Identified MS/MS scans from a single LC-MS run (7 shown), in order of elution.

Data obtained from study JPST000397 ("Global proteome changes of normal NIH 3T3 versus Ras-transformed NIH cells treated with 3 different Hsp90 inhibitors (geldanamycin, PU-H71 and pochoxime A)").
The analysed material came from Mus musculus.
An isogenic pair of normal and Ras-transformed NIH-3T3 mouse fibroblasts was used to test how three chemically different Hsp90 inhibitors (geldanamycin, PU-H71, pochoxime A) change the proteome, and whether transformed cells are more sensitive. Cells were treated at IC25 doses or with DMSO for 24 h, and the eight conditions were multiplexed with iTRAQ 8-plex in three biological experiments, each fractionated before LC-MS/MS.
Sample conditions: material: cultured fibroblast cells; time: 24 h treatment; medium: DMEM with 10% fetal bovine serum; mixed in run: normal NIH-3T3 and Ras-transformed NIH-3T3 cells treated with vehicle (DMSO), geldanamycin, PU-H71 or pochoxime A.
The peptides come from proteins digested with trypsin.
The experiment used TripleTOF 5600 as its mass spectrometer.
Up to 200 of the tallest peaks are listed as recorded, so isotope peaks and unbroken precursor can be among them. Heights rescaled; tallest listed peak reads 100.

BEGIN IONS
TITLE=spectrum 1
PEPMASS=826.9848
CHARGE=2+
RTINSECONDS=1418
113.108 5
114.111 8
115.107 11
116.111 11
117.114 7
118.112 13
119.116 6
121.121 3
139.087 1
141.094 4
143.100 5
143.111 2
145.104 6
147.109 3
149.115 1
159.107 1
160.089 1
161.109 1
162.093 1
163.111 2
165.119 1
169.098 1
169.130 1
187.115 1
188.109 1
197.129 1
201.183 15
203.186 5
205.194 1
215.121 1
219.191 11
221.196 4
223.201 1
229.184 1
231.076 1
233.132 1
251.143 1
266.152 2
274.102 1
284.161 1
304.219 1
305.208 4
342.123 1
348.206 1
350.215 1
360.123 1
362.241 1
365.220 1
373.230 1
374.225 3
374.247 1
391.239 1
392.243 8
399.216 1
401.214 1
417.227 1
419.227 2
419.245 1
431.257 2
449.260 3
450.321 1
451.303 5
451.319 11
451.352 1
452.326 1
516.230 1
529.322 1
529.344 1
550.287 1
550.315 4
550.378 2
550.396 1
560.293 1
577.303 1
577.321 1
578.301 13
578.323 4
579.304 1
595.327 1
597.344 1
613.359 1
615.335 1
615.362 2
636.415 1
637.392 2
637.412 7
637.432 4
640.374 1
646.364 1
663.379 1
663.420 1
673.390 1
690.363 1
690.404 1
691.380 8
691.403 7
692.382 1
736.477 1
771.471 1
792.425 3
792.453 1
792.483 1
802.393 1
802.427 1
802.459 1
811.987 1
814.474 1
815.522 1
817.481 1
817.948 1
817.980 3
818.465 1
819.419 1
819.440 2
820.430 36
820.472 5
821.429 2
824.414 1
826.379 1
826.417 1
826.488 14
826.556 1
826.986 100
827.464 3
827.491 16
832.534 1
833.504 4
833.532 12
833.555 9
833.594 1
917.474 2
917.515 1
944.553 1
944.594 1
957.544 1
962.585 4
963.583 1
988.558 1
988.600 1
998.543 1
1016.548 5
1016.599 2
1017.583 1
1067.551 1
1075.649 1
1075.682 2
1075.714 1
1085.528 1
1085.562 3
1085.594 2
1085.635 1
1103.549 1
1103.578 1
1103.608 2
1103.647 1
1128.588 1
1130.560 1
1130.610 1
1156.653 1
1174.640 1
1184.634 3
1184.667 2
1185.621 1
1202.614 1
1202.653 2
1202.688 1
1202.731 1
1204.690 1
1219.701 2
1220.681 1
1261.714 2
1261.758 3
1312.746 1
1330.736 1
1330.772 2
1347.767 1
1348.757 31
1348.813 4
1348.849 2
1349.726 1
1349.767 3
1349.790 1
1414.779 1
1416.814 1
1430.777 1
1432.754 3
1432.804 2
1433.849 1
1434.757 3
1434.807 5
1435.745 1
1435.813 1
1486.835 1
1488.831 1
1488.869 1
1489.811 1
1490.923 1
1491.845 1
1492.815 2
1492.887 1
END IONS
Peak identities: 451.319 y1 +K[+304.2054] | 550.378 y2 +V | 637.412 y3 +S | 736.477 y4 +V | 833.532 y5 +P | 962.585 y6 +E | 1075.682 y7 +I | 1204.690 y8 +E | 1261.714 y9 +G | 392.243 b1 +[+304.2054]-S | 449.260 b2 +G | 578.301 b3 +E | 691.403 b4 +I | 820.430 b5 +E | 917.474 b6 +P | 1016.548 b7 +V | 1103.578 b8 +S | 1202.653 b9 +V | 815.522 y5-H2O | 944.553 y6-H2O | 529.322 y7-H2O++ | 431.257 b2-H2O | 560.293 b3-H2O | 802.427 b5-H2O | 998.543 b7-H2O | 1085.594 b8-H2O | 1184.634 b9-H2O | 550.315 a3 | 988.558 a7 | 817.980 prec-H2O++ | 818.465 prec-NH3++ | 826.986 prec++ | 305.208 whole tag | 113.108 tag reporter | 114.111 tag reporter | 115.107 tag reporter | 116.111 tag reporter | 117.114 tag reporter | 118.112 tag reporter | 119.116 tag reporter | 121.121 tag reporter | 452.326 y1 13C | 579.304 b3 13C | 821.429 b5 13C | 827.491 prec++ 13C | 963.583 y6 13C
What it could be:
1. [+304.2054]-SGEIEPVSVK[+304.2054] (confidence 99%)
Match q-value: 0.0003 | Precursor neutral mass: 1651.955 Da

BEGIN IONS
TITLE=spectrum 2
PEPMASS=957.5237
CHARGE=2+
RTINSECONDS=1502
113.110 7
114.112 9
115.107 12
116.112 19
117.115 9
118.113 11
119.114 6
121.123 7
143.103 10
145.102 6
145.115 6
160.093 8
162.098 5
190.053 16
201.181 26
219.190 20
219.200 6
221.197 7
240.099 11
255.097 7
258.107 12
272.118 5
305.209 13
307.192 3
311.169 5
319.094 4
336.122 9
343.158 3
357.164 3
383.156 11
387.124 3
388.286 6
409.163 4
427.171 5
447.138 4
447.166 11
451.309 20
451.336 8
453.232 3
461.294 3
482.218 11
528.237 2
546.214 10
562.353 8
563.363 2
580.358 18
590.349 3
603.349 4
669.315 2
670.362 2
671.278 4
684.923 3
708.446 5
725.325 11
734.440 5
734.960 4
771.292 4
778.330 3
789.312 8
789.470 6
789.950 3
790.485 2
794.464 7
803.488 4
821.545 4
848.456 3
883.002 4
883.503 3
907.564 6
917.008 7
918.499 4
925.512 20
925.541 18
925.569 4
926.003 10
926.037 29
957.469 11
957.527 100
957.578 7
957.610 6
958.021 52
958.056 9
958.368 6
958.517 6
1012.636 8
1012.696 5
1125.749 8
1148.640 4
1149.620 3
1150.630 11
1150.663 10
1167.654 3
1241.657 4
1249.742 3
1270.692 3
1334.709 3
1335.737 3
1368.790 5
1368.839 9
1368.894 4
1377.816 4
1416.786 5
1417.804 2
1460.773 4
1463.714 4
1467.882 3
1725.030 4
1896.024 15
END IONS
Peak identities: 580.358 y2 +EK[+304.2054] | 1125.749 y4 +LK[+304.2054] | 1368.839 y6 +NE | 684.923 y6++ | 1467.882 y7 +V | 734.440 y7++ | 1725.030 y9 +EQ | 190.053 b1 +[+42.0106]-M[+15.9949] | 319.094 b2 +E | 546.214 b4 +QV | 789.312 b6 +NE | 1334.709 b8 +LK[+304.2054] | 1463.714 b9 +E | 562.353 y2-H2O | 789.470 y8-H2O++ | 255.097 b2-CH4SO | 383.156 b3-CH4SO | 771.292 b6-H2O | 1270.692 b8-CH4SO | 957.527 prec++ | 113.110 tag reporter | 114.112 tag reporter | 115.107 tag reporter | 116.112 tag reporter | 117.115 tag reporter | 118.113 tag reporter | 119.114 tag reporter | 121.123 tag reporter | 958.021 prec++ 13C | 958.517 prec++ 13C2
What it could be:
1. [+42.0106]-M[+15.9949]EQVNELK[+304.2054]EK[+304.2054] (confidence 99%)
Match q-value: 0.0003 | Precursor neutral mass: 1913.033 Da

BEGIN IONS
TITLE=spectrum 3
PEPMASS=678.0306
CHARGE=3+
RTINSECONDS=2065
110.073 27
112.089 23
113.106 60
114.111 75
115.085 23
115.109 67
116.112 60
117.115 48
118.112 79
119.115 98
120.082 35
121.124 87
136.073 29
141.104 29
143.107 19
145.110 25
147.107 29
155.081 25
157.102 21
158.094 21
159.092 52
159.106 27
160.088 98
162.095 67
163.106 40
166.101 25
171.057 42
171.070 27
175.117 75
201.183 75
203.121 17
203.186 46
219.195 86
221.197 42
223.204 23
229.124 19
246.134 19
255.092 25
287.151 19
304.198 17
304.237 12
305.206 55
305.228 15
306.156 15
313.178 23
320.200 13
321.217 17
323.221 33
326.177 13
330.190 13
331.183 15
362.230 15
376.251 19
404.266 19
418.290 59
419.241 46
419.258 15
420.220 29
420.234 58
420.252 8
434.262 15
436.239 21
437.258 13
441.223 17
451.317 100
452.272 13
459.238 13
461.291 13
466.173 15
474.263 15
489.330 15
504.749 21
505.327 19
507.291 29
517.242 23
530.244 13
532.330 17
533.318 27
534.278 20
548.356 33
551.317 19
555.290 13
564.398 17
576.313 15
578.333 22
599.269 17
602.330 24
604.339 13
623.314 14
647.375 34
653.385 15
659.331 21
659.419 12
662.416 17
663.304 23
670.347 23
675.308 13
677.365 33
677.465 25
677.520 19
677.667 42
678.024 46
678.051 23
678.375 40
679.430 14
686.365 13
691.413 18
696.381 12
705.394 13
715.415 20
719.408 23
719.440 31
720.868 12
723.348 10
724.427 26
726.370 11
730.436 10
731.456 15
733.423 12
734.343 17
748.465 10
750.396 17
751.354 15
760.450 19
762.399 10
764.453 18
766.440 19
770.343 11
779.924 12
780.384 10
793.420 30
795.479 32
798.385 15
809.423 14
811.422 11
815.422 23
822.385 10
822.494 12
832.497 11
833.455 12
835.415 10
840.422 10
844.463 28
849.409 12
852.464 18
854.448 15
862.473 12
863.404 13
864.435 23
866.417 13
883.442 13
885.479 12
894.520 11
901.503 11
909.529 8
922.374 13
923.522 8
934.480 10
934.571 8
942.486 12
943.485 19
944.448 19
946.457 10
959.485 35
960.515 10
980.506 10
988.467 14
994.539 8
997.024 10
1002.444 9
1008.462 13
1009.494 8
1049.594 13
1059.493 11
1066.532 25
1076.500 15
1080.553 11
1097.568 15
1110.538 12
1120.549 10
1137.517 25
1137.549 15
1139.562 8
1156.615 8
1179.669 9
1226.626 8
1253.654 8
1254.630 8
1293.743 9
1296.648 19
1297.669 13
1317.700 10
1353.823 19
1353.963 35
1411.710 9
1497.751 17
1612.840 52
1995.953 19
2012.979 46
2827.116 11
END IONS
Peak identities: 175.117 y1 +R | 474.263 y4 +AVE | 602.330 y5 +Q | 715.415 y6 +I | 844.463 y7 +E | 959.485 y8 +D | 750.396 y12++ | 1612.840 y13 +I | 420.234 b1 +[+304.2054]-D | 533.318 b2 +I | 719.408 b3 +W | 1317.700 b8 | 659.331 b8++ | 779.924 b10++ +IQ | 815.422 b11++ +A | 158.094 y1-NH3 | 229.124 y4-NH3++ | 1097.568 y9-H2O | 1296.648 y11-NH3 | 505.327 a2 | 691.413 a3 | 112.089 imm. R-NH3 | 159.092 imm. W | 113.106 tag reporter | 114.111 tag reporter | 115.109 tag reporter | 116.112 tag reporter | 117.115 tag reporter | 118.112 tag reporter | 119.115 tag reporter
What it could be:
1. [+304.2054]-DIWPTRDEIQAVER (confidence 99%)
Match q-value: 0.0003 | Precursor neutral mass: 2031.070 Da

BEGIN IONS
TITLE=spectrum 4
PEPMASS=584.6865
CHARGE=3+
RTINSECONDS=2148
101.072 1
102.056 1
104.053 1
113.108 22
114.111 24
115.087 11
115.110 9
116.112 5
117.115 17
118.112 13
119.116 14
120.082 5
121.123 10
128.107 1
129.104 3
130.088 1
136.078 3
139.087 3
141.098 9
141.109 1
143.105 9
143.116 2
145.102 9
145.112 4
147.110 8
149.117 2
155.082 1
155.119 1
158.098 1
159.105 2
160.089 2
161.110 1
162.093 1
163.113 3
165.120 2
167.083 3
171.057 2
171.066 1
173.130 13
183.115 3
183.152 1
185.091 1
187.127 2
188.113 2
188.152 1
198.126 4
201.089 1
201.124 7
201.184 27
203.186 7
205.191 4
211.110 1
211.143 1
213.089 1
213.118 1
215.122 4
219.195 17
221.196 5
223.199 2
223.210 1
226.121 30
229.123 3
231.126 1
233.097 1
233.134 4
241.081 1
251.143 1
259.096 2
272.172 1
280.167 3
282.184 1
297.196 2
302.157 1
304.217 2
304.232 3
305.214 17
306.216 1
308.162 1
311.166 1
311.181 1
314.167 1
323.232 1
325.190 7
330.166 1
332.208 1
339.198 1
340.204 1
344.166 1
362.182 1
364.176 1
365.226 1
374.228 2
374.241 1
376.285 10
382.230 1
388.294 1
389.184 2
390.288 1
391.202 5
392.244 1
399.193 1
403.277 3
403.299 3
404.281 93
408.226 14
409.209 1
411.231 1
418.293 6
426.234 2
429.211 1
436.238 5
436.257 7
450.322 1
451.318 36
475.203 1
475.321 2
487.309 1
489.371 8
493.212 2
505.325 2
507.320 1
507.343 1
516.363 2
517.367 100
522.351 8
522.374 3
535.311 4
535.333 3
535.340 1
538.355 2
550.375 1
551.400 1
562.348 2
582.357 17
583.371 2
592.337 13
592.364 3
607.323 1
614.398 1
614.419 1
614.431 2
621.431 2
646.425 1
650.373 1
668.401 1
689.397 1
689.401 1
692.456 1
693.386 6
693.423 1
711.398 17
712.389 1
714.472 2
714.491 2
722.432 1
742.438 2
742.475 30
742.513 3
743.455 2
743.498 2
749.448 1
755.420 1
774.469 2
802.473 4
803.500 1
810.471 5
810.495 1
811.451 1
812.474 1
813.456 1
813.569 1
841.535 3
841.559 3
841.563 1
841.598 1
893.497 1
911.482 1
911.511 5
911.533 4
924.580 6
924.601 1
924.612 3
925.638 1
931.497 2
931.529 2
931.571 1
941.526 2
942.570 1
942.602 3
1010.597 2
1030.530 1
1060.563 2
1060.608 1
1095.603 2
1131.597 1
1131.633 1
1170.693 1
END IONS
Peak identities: 451.318 y1 +K[+304.2054] | 582.357 y2 +M | 711.398 y3 +E | 810.471 y4 +V | 911.511 y5 +T | 1010.597 y6 +V | 404.281 b1 +[+304.2054]-V | 517.367 b2 +I | 614.419 b3 +P | 742.475 b4 +Q | 841.535 b5 +V | 942.602 b6 +T | 1170.693 b8 +VE | 693.386 y3-H2O | 893.497 y5-H2O | 924.580 b6-H2O | 376.285 a1 | 489.371 a2 | 173.130 internal VT-CO | 201.124 internal VT | 211.143 internal IP | 226.121 internal PQ | 325.190 internal PQV | 330.166 internal TVE | 426.234 internal PQVT | 101.072 imm. Q | 102.056 imm. E | 104.053 imm. M | 305.214 whole tag | 113.108 tag reporter | 114.111 tag reporter | 115.110 tag reporter | 116.112 tag reporter | 117.115 tag reporter | 118.112 tag reporter | 119.116 tag reporter | 306.216 whole tag 13C
What it could be:
1. [+304.2054]-VIPQVTVEMK[+304.2054] (confidence 99%)
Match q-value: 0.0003 | Precursor neutral mass: 1751.038 Da

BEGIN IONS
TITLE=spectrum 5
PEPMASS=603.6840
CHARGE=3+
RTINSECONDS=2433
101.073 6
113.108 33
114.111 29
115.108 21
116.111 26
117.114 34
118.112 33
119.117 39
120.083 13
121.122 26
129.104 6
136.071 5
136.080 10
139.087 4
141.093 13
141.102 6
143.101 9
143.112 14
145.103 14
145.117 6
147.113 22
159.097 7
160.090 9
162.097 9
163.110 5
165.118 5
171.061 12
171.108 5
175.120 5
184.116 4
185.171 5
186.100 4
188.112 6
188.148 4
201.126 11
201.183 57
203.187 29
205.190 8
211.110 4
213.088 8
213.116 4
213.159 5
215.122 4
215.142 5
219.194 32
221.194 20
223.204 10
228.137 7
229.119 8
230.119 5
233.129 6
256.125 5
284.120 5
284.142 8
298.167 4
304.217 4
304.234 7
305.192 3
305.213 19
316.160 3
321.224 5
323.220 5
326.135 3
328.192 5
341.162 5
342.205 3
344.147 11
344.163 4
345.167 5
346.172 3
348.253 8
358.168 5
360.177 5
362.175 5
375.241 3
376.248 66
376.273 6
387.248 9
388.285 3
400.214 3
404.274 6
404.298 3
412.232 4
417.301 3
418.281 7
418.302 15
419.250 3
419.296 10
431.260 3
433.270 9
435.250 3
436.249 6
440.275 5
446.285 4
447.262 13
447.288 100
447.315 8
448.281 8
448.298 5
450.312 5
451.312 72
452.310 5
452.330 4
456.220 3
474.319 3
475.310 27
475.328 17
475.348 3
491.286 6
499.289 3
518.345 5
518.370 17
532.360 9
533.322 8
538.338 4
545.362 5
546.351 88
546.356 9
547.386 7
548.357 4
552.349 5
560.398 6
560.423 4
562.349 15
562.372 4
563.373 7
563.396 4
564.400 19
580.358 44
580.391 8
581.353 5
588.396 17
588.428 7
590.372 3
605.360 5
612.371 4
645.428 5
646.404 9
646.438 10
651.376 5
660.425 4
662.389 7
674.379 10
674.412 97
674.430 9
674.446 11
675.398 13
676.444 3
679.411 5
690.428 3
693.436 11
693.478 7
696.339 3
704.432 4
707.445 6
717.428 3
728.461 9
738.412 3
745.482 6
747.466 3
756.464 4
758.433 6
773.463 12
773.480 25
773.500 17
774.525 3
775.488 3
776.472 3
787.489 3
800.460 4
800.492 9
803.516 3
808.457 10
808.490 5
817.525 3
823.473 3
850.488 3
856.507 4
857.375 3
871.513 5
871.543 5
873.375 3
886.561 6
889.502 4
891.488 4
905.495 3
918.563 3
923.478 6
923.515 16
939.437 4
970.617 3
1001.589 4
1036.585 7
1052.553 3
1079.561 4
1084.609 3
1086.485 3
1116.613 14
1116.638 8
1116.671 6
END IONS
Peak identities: 451.312 y1 +K[+304.2054] | 580.358 y2 +E | 693.436 y3 +I | 808.457 y4 +D | 923.515 y5 +D | 1036.585 y6 +L | 376.248 b1 +[+304.2054]-A | 447.288 b2 +A | 546.356 b3 +V | 674.412 b4 +Q | 773.480 b5 +V | 886.561 b6 +L | 1001.589 b7 +D | 1116.613 b8 +D | 562.349 y2-H2O | 905.495 y5-H2O | 756.464 b5-NH3 | 348.253 a1 | 419.296 a2 | 518.370 a3 | 745.482 a5 | 305.213 whole tag | 113.108 tag reporter | 114.111 tag reporter | 115.108 tag reporter | 116.111 tag reporter | 117.114 tag reporter | 118.112 tag reporter | 119.117 tag reporter | 121.122 tag reporter
What it could be:
1. [+304.2054]-AAVQVLDDIEK[+304.2054] (confidence 99%)
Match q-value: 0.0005 | Precursor neutral mass: 1808.030 Da

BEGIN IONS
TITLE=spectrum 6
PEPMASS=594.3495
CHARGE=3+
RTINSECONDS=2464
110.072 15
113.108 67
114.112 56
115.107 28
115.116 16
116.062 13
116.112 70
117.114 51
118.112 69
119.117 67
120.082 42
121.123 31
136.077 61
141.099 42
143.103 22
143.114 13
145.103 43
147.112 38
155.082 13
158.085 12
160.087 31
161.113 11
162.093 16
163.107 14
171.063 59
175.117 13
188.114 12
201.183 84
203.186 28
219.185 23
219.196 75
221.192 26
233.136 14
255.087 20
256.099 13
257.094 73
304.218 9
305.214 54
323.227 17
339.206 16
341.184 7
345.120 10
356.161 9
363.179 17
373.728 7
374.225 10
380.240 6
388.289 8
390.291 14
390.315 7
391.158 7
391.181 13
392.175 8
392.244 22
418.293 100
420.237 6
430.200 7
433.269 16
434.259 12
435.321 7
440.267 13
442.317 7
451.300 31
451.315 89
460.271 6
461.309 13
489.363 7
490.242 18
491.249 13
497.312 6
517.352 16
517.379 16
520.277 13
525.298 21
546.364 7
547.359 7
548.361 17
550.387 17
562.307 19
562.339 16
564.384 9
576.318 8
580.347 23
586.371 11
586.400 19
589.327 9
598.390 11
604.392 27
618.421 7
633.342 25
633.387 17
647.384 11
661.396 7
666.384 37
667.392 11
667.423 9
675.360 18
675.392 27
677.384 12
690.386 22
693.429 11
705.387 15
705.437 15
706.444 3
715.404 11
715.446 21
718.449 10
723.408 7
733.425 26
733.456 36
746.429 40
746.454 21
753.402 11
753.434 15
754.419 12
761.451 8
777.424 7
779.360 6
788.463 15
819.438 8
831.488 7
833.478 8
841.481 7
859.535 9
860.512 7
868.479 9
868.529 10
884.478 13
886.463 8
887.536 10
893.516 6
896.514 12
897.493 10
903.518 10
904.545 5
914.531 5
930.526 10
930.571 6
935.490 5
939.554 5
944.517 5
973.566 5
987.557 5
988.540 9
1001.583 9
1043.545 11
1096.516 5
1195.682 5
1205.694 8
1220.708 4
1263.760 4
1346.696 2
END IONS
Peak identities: 451.315 y1 +K[+304.2054] | 580.347 y2 +E | 433.269 b1 +[+304.2054]-Q | 562.307 b2 +E | 633.342 b3 +A | 746.429 b4 +L | 1001.583 b7 +LAA | 562.339 y2-H2O | 904.545 y6-H2O | 666.384 y10-NH3++ | 113.108 tag reporter | 114.112 tag reporter | 115.107 tag reporter | 115.116 tag reporter | 116.112 tag reporter | 117.114 tag reporter | 118.112 tag reporter | 119.117 tag reporter
What it could be:
1. [+304.2054]-QEALLAAISEK[+304.2054] (confidence 90%)
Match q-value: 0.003 | Precursor neutral mass: 1780.027 Da

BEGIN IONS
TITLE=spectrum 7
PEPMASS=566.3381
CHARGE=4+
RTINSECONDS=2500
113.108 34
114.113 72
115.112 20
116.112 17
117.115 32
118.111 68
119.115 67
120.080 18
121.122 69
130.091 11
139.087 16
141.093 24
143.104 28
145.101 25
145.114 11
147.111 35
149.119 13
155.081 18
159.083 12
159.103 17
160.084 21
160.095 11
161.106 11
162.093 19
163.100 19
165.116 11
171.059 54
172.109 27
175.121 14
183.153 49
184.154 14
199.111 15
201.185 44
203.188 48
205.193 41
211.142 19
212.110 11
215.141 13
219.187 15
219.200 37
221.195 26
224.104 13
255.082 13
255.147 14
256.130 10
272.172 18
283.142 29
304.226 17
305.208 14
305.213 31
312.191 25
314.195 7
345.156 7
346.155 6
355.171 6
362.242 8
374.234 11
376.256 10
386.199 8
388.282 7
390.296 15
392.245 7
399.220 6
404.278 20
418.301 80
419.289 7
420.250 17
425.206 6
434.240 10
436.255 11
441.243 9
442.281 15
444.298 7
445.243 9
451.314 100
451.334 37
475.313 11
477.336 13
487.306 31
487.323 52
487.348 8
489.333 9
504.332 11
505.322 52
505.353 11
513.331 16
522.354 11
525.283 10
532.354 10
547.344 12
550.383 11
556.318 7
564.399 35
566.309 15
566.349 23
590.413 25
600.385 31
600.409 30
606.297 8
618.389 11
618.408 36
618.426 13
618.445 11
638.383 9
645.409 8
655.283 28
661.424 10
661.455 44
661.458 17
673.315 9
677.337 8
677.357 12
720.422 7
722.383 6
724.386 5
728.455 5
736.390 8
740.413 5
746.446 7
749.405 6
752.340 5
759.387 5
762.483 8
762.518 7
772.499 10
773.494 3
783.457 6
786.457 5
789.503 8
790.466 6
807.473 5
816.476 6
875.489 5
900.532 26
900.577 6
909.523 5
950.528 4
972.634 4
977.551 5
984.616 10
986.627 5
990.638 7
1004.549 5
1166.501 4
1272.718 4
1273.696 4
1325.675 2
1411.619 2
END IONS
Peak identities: 451.314 y1 +K[+304.2054] | 564.399 y2 +L | 661.455 y3 +P | 762.483 y4 +T | 972.634 y6 +PI | 418.301 b1 +[+304.2054]-I | 505.322 b2 +S | 618.408 b3 +L | 772.499 b5 +PG | 900.532 b6 +Q | 487.323 b2-H2O | 600.409 b3-H2O | 390.296 a1 | 477.336 a2 | 590.413 a3 | 256.130 internal GTP | 312.191 internal TPI | 305.213 whole tag | 113.108 tag reporter | 114.113 tag reporter | 115.112 tag reporter | 116.112 tag reporter | 117.115 tag reporter | 118.111 tag reporter | 119.115 tag reporter | 121.122 tag reporter
What it could be:
1. [+304.2054]-ISLPGQMTGTPITPLK[+304.2054] (confidence 99%)
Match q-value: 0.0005 | Precursor neutral mass: 2261.323 Da